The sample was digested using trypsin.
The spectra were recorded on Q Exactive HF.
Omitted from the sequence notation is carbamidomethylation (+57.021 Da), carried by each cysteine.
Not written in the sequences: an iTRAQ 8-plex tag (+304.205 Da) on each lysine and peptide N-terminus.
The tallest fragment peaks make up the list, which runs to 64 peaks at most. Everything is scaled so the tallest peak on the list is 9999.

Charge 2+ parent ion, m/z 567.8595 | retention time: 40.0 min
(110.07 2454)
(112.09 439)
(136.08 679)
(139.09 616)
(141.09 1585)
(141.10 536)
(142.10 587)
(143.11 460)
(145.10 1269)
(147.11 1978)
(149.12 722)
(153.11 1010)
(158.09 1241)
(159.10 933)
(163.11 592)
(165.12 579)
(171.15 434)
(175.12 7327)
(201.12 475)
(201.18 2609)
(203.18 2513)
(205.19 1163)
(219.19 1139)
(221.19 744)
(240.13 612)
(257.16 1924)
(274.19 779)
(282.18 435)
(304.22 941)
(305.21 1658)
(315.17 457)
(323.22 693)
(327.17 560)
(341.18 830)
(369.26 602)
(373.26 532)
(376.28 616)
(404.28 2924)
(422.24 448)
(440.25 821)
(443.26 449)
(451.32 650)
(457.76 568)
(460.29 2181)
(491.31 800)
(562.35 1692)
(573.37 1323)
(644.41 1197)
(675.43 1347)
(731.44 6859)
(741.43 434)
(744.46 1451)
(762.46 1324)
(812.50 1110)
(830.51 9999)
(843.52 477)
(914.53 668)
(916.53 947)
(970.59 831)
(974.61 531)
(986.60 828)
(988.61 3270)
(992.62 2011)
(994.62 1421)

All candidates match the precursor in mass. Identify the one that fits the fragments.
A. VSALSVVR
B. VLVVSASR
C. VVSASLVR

(A)
b and y ion matches: 12 for A, 3 for B and 4 for C.

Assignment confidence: 0.99
Explained peaks: 175.12 y1; 731.44 y7; 404.28 b1; 460.29 y4; 257.16 y2-NH3; 562.35 b3; 744.46 b5-H2O; 675.43 b4; 762.46 b5; 573.37 y5; 158.09 y1-NH3; 644.41 y6; 491.31 b2; 274.19 y2; 376.28 a1; 373.26 y3; 843.52 b6-H2O; 443.26 y4-NH3; 112.09 imm R-NH3